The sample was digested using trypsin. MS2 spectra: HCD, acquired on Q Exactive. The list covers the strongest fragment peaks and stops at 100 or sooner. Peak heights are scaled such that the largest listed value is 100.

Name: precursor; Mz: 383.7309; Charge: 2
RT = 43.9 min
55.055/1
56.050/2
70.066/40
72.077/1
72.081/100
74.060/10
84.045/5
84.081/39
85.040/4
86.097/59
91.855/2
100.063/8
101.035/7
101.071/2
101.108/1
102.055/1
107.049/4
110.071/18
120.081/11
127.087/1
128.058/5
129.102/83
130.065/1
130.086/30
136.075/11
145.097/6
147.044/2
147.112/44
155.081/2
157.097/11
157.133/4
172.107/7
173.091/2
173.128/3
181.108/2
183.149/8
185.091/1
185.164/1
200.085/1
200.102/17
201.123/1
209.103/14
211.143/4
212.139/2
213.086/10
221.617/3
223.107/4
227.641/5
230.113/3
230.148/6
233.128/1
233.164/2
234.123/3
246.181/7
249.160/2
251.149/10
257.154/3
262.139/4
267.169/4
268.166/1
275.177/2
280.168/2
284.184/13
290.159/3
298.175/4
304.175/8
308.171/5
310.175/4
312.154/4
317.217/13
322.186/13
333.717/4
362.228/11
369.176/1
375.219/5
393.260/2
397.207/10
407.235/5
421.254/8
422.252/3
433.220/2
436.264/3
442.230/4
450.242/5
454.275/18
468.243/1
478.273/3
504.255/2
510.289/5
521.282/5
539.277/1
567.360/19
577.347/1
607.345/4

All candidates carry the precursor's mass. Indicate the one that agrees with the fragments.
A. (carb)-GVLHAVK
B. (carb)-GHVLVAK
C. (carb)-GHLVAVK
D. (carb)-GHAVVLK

A, (carb)-GVLHAVK. b and y ions with a match: 12 for A, 5 for B, 7 for C and 3 for D.

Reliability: highly likely, 85%
What each peak is:
147.112	y1
246.181	y2
317.217	y3
454.275	y4
227.641	y4²⁺
567.360	y5
284.184	y5²⁺
333.717	y6²⁺
101.035	b1
200.102	b2
450.242	b4
521.282	b5
129.102	y1-H2O
130.086	y1-NH3
436.264	y4-H2O
172.107	a2
422.252	a4
375.219	p-NH3²⁺
181.108	HA-CO internal
209.103	HA internal
251.149	LH internal
308.171	HAV internal
322.186	LHA internal
421.254	VLHA internal
72.081	immonium V
84.081	immonium K-NH3
86.097	immonium L/I
101.108	immonium K
110.071	immonium H